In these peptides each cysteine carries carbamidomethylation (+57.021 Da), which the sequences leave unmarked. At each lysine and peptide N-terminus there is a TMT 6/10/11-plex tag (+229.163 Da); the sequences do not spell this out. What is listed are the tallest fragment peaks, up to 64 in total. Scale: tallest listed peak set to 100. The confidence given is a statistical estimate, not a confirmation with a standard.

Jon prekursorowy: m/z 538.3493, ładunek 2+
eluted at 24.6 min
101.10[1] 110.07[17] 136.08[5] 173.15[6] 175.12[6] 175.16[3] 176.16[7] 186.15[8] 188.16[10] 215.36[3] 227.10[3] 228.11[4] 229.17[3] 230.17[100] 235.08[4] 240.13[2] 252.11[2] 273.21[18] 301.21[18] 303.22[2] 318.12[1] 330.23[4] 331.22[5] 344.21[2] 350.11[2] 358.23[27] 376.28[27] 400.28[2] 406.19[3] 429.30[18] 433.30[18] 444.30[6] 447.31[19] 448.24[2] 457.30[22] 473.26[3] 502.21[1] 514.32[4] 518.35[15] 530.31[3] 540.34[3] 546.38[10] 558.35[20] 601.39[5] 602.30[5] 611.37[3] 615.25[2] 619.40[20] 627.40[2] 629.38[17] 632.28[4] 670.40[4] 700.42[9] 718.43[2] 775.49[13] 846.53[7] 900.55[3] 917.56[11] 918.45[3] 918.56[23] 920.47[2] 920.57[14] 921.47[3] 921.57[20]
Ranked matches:
#1 AGVTAAK, 0.99
Mods: only the fixed ones
Precursor mass error: +3.5 ppm
Measured neutral mass: 1074.684 Da
Order not shown by the fragments: none
Matched peaks:
101.10[1] [unknown] 110.07[17] [unknown] 136.08[5] [unknown] 173.15[6] [unknown] 175.12[6] [unknown] 175.16[3] [unknown] 176.16[7] [unknown] 186.15[8] [unknown] 188.16[10] [unknown] 215.36[3] [unknown] 227.10[3] [unknown] 228.11[4] [unknown] 229.17[3] [unknown] 230.17[100] [tag ion] 235.08[4] [unknown] 240.13[2] [unknown] 252.11[2] [unknown] 273.21[18] [a1] 301.21[18] [b1] 303.22[2] [unknown] 318.12[1] [unknown] 330.23[4] [a2] 331.22[5] [unknown] 344.21[2] [unknown] 350.11[2] [unknown] 358.23[27] [b2] 376.28[27] [y1] 400.28[2] [unknown] 406.19[3] [unknown] 429.30[18] [a3] 433.30[18] [unknown] 444.30[6] [unknown] 447.31[19] [y2] 448.24[2] [unknown] 457.30[22] [b3] 473.26[3] [unknown] 502.21[1] [unknown] 514.32[4] [unknown] 518.35[15] [y3] 530.31[3] [unknown] 540.34[3] [b4-H2O] 546.38[10] [unknown] 558.35[20] [b4] 601.39[5] [y4-H2O] 602.30[5] [unknown] 611.37[3] [b5-H2O] 615.25[2] [unknown] 619.40[20] [y4] 627.40[2] [unknown] 629.38[17] [b5] 632.28[4] [unknown] 670.40[4] [unknown] 700.42[9] [b6] 718.43[2] [unknown] 775.49[13] [y6] 846.53[7] [unknown] 900.55[3] [unknown] 917.56[11] [unknown] 918.45[3] [unknown] 918.56[23] [unknown] 920.47[2] [unknown] 920.57[14] [unknown] 921.47[3] [unknown] 921.57[20] [unknown]

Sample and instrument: organism=Mus musculus. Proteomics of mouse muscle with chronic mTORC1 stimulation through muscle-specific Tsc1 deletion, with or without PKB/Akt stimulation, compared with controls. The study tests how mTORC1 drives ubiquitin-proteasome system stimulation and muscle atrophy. Experimental condition: material: skeletal muscle. The peptides come from proteins digested with trypsin. MS used: Q Exactive HF.